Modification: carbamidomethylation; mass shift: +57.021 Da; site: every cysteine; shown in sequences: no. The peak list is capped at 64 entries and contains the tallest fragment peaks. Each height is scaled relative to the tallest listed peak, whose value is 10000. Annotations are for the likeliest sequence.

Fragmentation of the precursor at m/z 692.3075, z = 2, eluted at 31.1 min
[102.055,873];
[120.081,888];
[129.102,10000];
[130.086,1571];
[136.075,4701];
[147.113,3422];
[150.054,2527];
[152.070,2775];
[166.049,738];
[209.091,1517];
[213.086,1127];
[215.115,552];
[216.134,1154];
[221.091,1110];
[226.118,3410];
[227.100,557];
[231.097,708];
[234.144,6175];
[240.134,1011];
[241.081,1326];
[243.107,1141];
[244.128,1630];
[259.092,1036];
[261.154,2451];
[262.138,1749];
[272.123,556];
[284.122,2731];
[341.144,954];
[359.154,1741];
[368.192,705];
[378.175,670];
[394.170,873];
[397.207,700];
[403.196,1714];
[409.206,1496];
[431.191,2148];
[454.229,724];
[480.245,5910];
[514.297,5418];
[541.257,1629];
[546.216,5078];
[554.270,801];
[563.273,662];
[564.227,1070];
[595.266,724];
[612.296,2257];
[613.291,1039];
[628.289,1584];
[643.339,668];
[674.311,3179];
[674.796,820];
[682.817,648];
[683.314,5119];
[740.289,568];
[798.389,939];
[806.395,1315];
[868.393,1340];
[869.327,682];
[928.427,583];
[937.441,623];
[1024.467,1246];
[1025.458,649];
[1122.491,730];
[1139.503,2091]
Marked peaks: 129.102 (y1-H2O) | 514.297 (y5) | 683.314 (prec-H2O 2+ isotope) | 136.075 (Imm-Y) | 147.113 (y1) | 226.118 (b2-H2O) | 284.122 (internal EPG) | 261.154 (y2) | 1139.503 (y10) | 359.154 (b3) | 244.128 (b2) | 130.086 (y1-NH3) | 806.395 (y7) | 1024.467 (y9) | 216.134 (a2) | 341.144 (b3-H2O) | 102.055 (Imm-E) | 368.192 (internal PGVN) | 869.327 (b7) | 643.339 (y6) | 682.817 (prec-H2O 2+) | 937.441 (y8) | 740.289 (b6) | 227.100 (b2-NH3)
Peptide call: DKDSMYEPGVNK with an M+1 precursor - good
PTMs: none

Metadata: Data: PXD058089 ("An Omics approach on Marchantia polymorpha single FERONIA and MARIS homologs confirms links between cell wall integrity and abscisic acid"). Derived from Marchantia polymorpha. The sample: run type: fraction series; material: thallus with rhizoids; pooled conditions: Tak-1, Tak-2, Mpfer-1, Mpmri-1; extract: strong cation exchange fractionation; fraction: SCX fraction 5. The protein sample was treated with trypsin for digestion. How were the spectra acquired? On Q Exactive Plus, using HCD.